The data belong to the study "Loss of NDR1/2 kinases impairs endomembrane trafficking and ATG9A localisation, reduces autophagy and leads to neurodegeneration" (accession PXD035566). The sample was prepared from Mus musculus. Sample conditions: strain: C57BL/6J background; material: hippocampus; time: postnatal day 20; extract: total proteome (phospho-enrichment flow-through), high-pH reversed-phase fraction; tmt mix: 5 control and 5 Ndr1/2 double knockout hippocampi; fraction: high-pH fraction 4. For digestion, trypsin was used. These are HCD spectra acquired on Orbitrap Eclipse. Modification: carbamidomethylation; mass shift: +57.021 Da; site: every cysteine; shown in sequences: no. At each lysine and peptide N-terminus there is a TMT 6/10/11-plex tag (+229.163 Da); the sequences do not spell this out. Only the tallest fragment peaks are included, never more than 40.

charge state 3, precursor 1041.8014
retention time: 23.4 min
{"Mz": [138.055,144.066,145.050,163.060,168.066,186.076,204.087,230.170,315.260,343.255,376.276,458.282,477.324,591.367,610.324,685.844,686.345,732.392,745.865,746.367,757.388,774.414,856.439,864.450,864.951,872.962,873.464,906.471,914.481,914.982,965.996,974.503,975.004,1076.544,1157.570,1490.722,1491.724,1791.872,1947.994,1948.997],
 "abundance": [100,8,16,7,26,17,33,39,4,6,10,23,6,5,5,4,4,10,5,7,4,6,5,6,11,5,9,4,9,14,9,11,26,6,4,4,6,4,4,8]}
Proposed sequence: LDCRHEN[+1378.4757]NTK [very likely]
Molecular formula: C118[13C]8H209N23[15N]2O63S
Calculated monoisotopic mass: 3122.3849 Da
Bond coverage: 6 of 9
Matched peaks: 376.276: y1, 477.324: y2, 591.367: y3, 343.255: b1, 458.282: b2, 774.414: b4, 757.388: b4-NH3, 315.260: a1, 138.055: HexNAc fragment oxonium, 144.066: HexNAc fragment oxonium, 168.066: HexNAc-2H2O oxonium, 186.076: HexNAc-H2O oxonium, 204.087: HexNAc oxonium, 872.962: Y0 2+, 974.503: Y1 2+, 1947.994: Y1, 230.170: cleaved tag, 873.464: Y0 2+ iso1, 1948.997: Y1 iso1